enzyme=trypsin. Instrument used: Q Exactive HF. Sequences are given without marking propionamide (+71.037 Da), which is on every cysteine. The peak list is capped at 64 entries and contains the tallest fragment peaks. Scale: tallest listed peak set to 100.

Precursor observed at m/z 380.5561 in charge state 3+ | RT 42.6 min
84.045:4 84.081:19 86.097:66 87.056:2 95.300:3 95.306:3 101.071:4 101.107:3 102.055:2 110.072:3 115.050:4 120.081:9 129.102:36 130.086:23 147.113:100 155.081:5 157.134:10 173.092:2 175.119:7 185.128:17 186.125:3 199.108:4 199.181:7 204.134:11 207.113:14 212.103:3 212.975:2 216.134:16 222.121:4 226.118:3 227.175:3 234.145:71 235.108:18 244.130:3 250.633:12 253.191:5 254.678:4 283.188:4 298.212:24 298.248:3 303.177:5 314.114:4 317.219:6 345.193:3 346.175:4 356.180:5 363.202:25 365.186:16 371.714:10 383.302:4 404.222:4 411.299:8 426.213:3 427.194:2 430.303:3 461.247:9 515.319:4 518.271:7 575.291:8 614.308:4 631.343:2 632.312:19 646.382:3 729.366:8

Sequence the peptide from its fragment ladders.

The uncharged mass of the precursor at m/z 380.5561 (3+) is 1138.646 Da.

y-ion series, C-terminus onward, starting at 19.018 (water plus a proton):
y1 175.119: +156.101 = R
y2 303.177: +128.058 = Q
y3 404.222: +101.045 = T
y4 461.247: +57.025 = G
y5 518.271: +57.024 = G
y6 575.291: +57.020 = G
y7 632.312: +57.021 = G
y8 729.366: +97.054 = P
From: last y ion; to: whole peptide (MH+); difference: 410.29 = residues left unassigned

b ladder, starting at 1.007 for a proton, read from the N-terminus:
b2 185.128: +184.121 = possibly A + L/I
b3 298.212: +113.084 = L/I
b4 411.299: +113.087 = L/I

Combined: [184.121]LLPGGGGTQR. These steps give only the mass of each gap. Leu and Ile weigh the same, so both are written L.

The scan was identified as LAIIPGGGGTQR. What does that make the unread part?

The gap of 184.121 is LA, calculated 184.121.
The peptide's calculated mass is 1138.646 Da.

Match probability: 0.99
Fragment matches:
86.097,immonium L/I
298.212,b_3+
632.312,y_7+
185.128,b_2+
365.186,y_8++
250.633,y_5-H2O++
157.134,a_2+
461.247,y_4+
411.299,b_4+
575.291,y_6+
729.366,y_8+
175.119,y_1+
518.271,y_5+
356.180,y_8-H2O++
303.177,y_2+
222.121,y_4-H2O++
84.045,immonium Q-NH3
404.222,y_3+
614.308,y_7-H2O+
383.302,a_4+
101.071,immonium Q
212.103,int. PGG
427.194,int. PGGGGT